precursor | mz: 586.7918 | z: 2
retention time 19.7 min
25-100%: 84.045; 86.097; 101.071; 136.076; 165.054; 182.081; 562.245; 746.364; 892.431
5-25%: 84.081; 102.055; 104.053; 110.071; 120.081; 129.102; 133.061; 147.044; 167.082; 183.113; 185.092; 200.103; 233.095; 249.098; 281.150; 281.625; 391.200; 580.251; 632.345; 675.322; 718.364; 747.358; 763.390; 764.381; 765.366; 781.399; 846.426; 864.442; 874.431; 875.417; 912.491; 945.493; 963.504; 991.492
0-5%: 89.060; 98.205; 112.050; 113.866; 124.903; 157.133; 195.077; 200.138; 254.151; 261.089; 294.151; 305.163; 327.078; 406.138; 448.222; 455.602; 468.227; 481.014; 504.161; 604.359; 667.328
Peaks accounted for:
182.081	y1 +Y
281.150	y2 +V
912.491	y7
261.089	b2 +EM
580.251	b4 +YR
764.381	b6 +LA
892.431	b7 +Q
991.492	b8 +V
391.200	y3-H2O
406.138	b3-H2O
562.245	b4-H2O
281.625	b4-H2O²⁺
675.322	b5-H2O
746.364	b6-H2O
747.358	b6-NH3
874.431	b7-H2O
875.417	b7-NH3
102.055	a1
233.095	a2
864.442	a7
963.504	a8
200.103	int(AQ)
84.045	imm E-H2O
86.097	imm L/I
101.071	imm Q
104.053	imm M
136.076	imm Y
Call: EMYRLAQVY (confidence 98%)
Modified residues: none
Theoretical neutral mass: 1171.5696 Da
Share of listed intensity explained: 72%
Cleavages seen: 5 of 8
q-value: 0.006
From protein: Kelch-like protein 42 (KLHL42, Q9P2K6)
Protein positions: 132-140
Protein's organism: Homo sapiens
Order not fixed by the main ion series: E1-M2, Y3-R4, L5-A6

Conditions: The sample derives from Homo sapiens. Recorded for this sample: material: kidney tumour tissue; clinical group: renal cell carcinoma; extract: HLA class I immunopeptides (W6/32 immunoprecipitation); fraction: 3. No protease was used to prepare these peptides. Analysis was carried out on Q Exactive HF.